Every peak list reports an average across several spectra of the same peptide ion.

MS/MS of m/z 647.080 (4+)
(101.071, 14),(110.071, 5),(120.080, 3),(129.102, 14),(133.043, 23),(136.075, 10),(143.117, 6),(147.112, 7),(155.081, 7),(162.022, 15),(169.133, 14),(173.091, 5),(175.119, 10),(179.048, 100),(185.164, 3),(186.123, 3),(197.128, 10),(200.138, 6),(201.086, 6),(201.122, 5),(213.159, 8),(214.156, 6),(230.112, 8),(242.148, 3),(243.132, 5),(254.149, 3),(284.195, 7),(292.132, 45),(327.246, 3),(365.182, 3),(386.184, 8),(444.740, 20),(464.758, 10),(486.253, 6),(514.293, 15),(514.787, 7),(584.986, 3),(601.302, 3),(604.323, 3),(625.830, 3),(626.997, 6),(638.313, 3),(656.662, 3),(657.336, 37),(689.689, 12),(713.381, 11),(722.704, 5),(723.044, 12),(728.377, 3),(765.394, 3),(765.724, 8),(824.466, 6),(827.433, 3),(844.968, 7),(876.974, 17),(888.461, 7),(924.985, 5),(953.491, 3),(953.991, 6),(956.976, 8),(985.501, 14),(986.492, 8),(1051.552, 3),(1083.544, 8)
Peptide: KRM[Oxidation]EAAGKPTN[Deamidated]KPNLVC[Carbamidomethyl]GPVQIC[Carbamidomethyl] (confidence 50%); KRM[Oxidation]EAAGKPTNKPN[Deamidated]LVC[Carbamidomethyl]GPVQIC[Carbamidomethyl] (confidence 50%)
Same sequence; the site is what is uncertain.
Identified fragments for the leading candidate:
m/z 101.071: imm Q
m/z 133.043: imm C(cam)
m/z 155.081: internal-GP
m/z 169.133: internal-PV-CO
m/z 173.091: internal-EA-CO
m/z 179.048: y1
m/z 185.164: internal-LV-CO
m/z 186.123: internal-GK
m/z 197.128: internal-PV
m/z 201.086: internal-EA
m/z 213.159: internal-LV
m/z 214.156: internal-QI-CO
m/z 242.148: internal-QI
m/z 254.149: internal-GPV
m/z 292.132: y2
m/z 444.740: b8^2
m/z 584.986: b16^3
m/z 601.302: b11^2
m/z 638.313: b17^3
m/z 657.336: b18^3
m/z 689.689: b19^3
m/z 722.704: b20^3
m/z 723.044: b20^3+i
m/z 765.394: b21^3
m/z 765.724: b21^3+i
m/z 824.466: b8-CH4SO
m/z 827.433: b15^2
m/z 876.974: b16^2
m/z 888.461: b8
m/z 956.976: b17^2
m/z 985.501: b9
m/z 986.492: b9+i
m/z 1083.544: b20^2

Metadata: Organism(s): Escherichia coli. Fragmentation was carried out by HCD.